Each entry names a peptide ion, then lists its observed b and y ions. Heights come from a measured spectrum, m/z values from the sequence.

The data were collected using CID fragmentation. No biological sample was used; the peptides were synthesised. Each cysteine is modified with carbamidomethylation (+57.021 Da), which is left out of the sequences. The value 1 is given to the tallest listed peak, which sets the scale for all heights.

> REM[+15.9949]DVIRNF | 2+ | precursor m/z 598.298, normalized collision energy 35
> (275.161,0.01) y4++
> (280.129,0.01) y2+
> (286.151,0.08) b2+
> (324.145,0.01) b5++
> (382.208,0.01) y6++
> (433.186,0.65) b3+
> (436.230,0.02) y3+
> (455.726,0.01) y7++
> (458.737,0.17) b7++
> (515.759,1.00) b8++
> (520.247,0.06) y8++
> (548.213,0.37) b4+
> (549.314,0.14) y4+
> (647.282,0.07) b5+
> (648.383,0.50) y5+
> (760.366,0.06) b6+
> (763.410,0.09) y6+
> (910.445,0.01) y7+
> (1030.510,0.04) b8+
> (1039.488,0.01) y8+

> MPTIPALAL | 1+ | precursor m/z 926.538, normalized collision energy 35
> (316.223,0.02) y3+
> (330.148,0.02) b3+
> (387.260,0.01) y4+
> (443.232,0.06) b4+
> (484.313,1.00) y5+
> (540.285,0.01) b5+
> (597.397,0.14) y6+
> (611.322,0.11) b6+
> (698.445,0.01) y7+
> (724.406,0.32) b7+
> (795.443,0.64) b8+
> (795.497,0.64) y8+

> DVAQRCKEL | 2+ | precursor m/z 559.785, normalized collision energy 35
> (215.103,0.13) b2+
> (261.145,0.02) y2+
> (275.139,0.01) y4++
> (286.140,0.04) b3+
> (353.189,0.01) y5++
> (365.669,0.01) b6++
> (389.239,0.05) y3+
> (414.198,0.01) b4+
> (417.219,0.07) y6++
> (429.716,0.12) b7++
> (452.737,0.48) y7++
> (494.237,1.00) b8++
> (502.271,0.63) y8++
> (549.270,0.05) y4+
> (570.299,0.06) b5+
> (705.371,0.09) y5+
> (730.330,0.08) b6+
> (833.430,0.06) y6+
> (858.425,0.25) b7+
> (904.467,0.14) y7+

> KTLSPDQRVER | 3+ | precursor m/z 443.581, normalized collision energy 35
> (172.121,0.01) b3++
> (175.119,0.09) y1+
> (202.119,0.01) y3++
> (230.150,0.01) b2+
> (264.163,0.01) b5++
> (280.169,0.01) y4++
> (304.162,0.01) y2+
> (343.234,0.01) b3+
> (344.198,1.00) y5++
> (403.230,0.03) y3+
> (430.266,0.37) b4+
> (450.238,0.42) y7++
> (463.756,0.01) b8++
> (493.754,0.06) y8++
> (513.291,0.04) b9++
> (527.319,0.03) b5+
> (550.296,0.16) y9++
> (559.331,0.01) y4+
> (577.812,0.09) b10++
> (600.820,0.48) y10++
> (642.346,0.28) b6+
> (687.390,0.01) y5+
> (770.404,0.01) b7+
> (802.417,0.01) y6+
> (926.505,0.01) b8+
> (1025.574,0.01) b9+

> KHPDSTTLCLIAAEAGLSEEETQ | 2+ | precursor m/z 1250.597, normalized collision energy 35
> (363.214,0.01) b3+
> (377.167,0.01) y3+
> (478.241,0.05) b4+
> (506.209,0.02) y4+
> (565.273,0.01) b5+
> (635.252,0.03) y5+
> (666.321,0.04) b6+
> (669.348,0.01) b12++
> (722.284,0.15) y6+
> (767.368,0.05) b7+
> (769.388,0.04) b14++
> (804.906,0.02) b15++
> (833.417,0.04) b16++
> (835.368,0.05) y7+
> (880.452,0.24) b8+
> (889.959,0.07) b17++
> (892.389,0.20) y8+
> (933.475,0.04) b18++
> (963.427,0.33) y9+
> (997.996,0.10) b19++
> (1040.483,0.21) b9+
> (1062.518,0.29) b20++
> (1092.469,0.26) y10+
> (1127.039,0.52) b21++
> (1153.567,0.44) b10+
> (1163.506,0.33) y11+
> (1177.563,0.65) b22++
> (1186.550,0.04) y22++
> (1234.543,0.30) y12+
> (1266.651,1.00) b11+
> (1337.688,0.74) b12+
> (1347.627,0.11) y13+
> (1408.725,0.69) b13+
> (1460.712,0.04) y14+
> (1537.768,0.65) b14+
> (1608.805,0.58) b15+
> (1620.742,0.09) y15+
> (1665.827,0.12) b16+
> (1733.826,0.04) y16+
> (1778.911,0.49) b17+
> (1834.874,0.01) y17+
> (1865.943,0.07) b18+
> (1935.922,0.01) y18+
> (1994.985,0.08) b19+

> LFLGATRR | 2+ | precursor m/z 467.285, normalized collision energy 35
> (175.119,0.58) y1+
> (252.156,0.02) y4++
> (261.160,1.00) b2+
> (280.667,0.15) y5++
> (331.220,0.04) y2+
> (337.209,0.94) y6++
> (374.244,0.10) b3+
> (380.229,0.02) b7++
> (410.743,0.76) y7++
> (431.265,0.05) b4+
> (432.268,0.17) y3+
> (502.302,0.03) b5+
> (503.305,0.11) y4+
> (560.326,0.63) y5+
> (603.350,0.01) b6+
> (673.410,0.54) y6+
> (759.451,0.90) b7+
> (820.479,0.04) y7+

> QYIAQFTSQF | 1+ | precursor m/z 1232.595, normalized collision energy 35
> (381.177,0.01) y3+
> (405.213,0.03) b3+
> (476.250,0.06) b4+
> (482.225,0.05) y4+
> (604.309,0.13) b5+
> (629.293,0.16) y5+
> (751.377,0.25) b6+
> (757.352,0.27) y6+
> (828.389,0.27) y7+
> (852.425,0.25) b7+
> (939.457,0.26) b8+
> (941.473,0.14) y8+
> (1067.516,1.00) b9+
> (1104.536,0.01) y9+

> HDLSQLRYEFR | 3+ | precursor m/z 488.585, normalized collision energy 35
> (175.119,0.02) y1+
> (227.108,0.01) b4++
> (253.093,0.13) b2+
> (291.138,0.01) b5++
> (307.650,0.01) y4++
> (322.187,0.36) y2+
> (366.177,0.01) b3+
> (385.701,0.01) y5++
> (425.730,0.03) b7++
> (442.243,0.01) y6++
> (451.230,0.01) y3+
> (453.209,0.01) b4+
> (506.272,0.01) y7++
> (507.262,0.02) b8++
> (549.788,0.10) y8++
> (571.783,0.28) b9++
> (581.268,0.02) b5+
> (606.330,0.38) y9++
> (614.293,0.03) y4+
> (645.317,0.05) b10++
> (663.844,1.00) y10++
> (694.352,0.01) b6+
> (770.394,0.01) y5+
> (850.453,0.01) b7+
> (883.478,0.01) y6+
> (1013.516,0.01) b8+
> (1142.559,0.01) b9+

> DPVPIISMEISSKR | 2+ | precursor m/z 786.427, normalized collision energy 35
> (303.214,0.03) y2+
> (312.155,0.07) b3+
> (390.246,0.03) y3+
> (409.208,0.02) b4+
> (469.242,0.02) y8++
> (477.278,0.03) y4+
> (522.292,0.04) b5+
> (582.326,0.03) y10++
> (590.362,0.03) y5+
> (630.853,1.00) y11++
> (635.376,0.08) b6+
> (680.387,0.18) y12++
> (699.371,0.09) b13++
> (719.405,0.08) y6+
> (722.408,0.18) b7+
> (728.913,0.55) y13++
> (850.445,0.06) y7+
> (853.449,0.03) b8+
> (937.477,0.14) y8+
> (982.491,0.03) b9+
> (1050.561,0.10) y9+
> (1095.575,0.03) b10+
> (1163.645,0.05) y10+
> (1182.608,0.03) b11+
> (1260.698,0.33) y11+
> (1269.640,0.01) b12+
> (1359.766,0.01) y12+
> (1397.734,0.03) b13+

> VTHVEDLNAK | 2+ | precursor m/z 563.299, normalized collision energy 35
> (201.123,0.01) b2+
> (218.150,0.01) y2+
> (280.656,0.01) y5++
> (332.193,0.01) y3+
> (338.182,0.09) b3+
> (341.164,0.01) b6++
> (345.177,0.01) y6++
> (394.711,0.01) y7++
> (397.706,0.01) b7++
> (437.251,0.06) b4+
> (445.277,0.12) y4+
> (454.727,0.01) b8++
> (463.241,1.00) y8++
> (490.246,0.01) b9++
> (513.764,0.20) y9++
> (566.293,0.01) b5+
> (681.320,0.08) b6+
> (689.346,0.26) y6+
> (788.415,0.27) y7+
> (794.404,0.02) b7+
> (908.447,0.02) b8+
> (925.474,0.07) y8+
> (979.484,0.03) b9+
> (1026.521,0.01) y9+

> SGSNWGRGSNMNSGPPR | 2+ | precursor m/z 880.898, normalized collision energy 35
> (272.172,0.01) y2+
> (346.136,0.01) b4+
> (369.224,0.03) y3+
> (426.246,0.09) y4+
> (445.199,0.01) b9++
> (480.222,0.01) y9++
> (502.221,0.01) b10++
> (513.278,0.06) y5+
> (532.215,0.04) b5+
> (567.741,0.01) b11++
> (586.783,0.02) y11++
> (589.237,0.01) b6+
> (615.294,0.04) y12++
> (627.321,0.08) y6+
> (668.278,0.01) b13++
> (696.789,0.02) b14++
> (708.333,0.05) y13++
> (745.315,0.14) b15++
> (745.338,0.14) b7+
> (758.361,0.06) y7+
> (765.355,0.04) y14++
> (793.842,0.02) b16++
> (802.359,0.02) b8+
> (808.871,0.05) y15++
> (837.382,0.04) y16++
> (872.404,1.00) y8+
> (889.391,0.01) b9+
> (959.436,0.09) y9+
> (1003.434,0.05) b10+
> (1016.458,0.41) y10+
> (1134.474,0.07) b11+
> (1172.559,0.01) y11+
> (1229.580,0.01) y12+
> (1248.517,0.09) b12+
> (1335.549,0.07) b13+
> (1392.571,0.24) b14+
> (1489.624,0.01) b15+
> (1586.677,0.02) b16+